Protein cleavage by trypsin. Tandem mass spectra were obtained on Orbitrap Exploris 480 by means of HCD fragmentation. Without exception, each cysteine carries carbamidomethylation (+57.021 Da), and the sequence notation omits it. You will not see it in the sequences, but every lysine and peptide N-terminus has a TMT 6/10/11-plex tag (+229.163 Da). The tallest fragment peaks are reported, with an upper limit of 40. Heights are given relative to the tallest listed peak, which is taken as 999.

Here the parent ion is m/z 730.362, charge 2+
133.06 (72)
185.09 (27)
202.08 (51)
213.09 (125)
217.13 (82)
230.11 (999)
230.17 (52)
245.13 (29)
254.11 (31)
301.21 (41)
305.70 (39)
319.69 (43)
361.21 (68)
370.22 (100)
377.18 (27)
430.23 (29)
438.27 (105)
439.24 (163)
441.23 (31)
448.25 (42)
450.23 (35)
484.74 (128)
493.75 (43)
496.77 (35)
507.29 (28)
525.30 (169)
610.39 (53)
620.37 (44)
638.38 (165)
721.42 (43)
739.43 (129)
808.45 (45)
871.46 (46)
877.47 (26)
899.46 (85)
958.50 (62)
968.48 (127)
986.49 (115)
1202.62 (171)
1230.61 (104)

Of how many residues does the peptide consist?
Peptide length = 11 residues.

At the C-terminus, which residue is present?
N = asparagine.

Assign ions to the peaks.
y1 = 133.06, y2 = 230.11, y3 = 377.18, b1 = 301.21, b2 = 438.27, b3 = 525.30, b4 = 638.38, b5 = 739.43, b5++ = 370.22, b6 = 899.46, b6++ = 450.23, b7 = 986.49, b7++ = 493.75, b9 = 1230.61, y2-NH3 = 213.09, b3-H2O = 507.29, b4-H2O = 620.37, b5-H2O = 721.42, b5-H2O++ = 361.21, b6-H2O++ = 441.23, b7-H2O = 968.48, b7-H2O++ = 484.74, a4 = 610.39, a6 = 871.46, a7 = 958.50, a9 = 1202.62, int(SP) = 185.09, int(PF-CO) = 217.13, int(PF) = 245.13, whole tag = 230.17

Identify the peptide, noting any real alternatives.
AHSITCSPFPN, probability 0.99

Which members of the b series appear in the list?
b1, b2, b3, b4, b5, b6, b7 and b9.

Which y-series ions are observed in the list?
y1, y2 and y3.

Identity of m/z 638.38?
The ion at m/z 638.38 is b4, corresponding to the first 4 residues (AHSI), charge 1+.

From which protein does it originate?
Phosphomethylpyrimidine synthase (thiC, A0AAD1DWB7, Chryseobacterium indologenes), residues 2 to 12.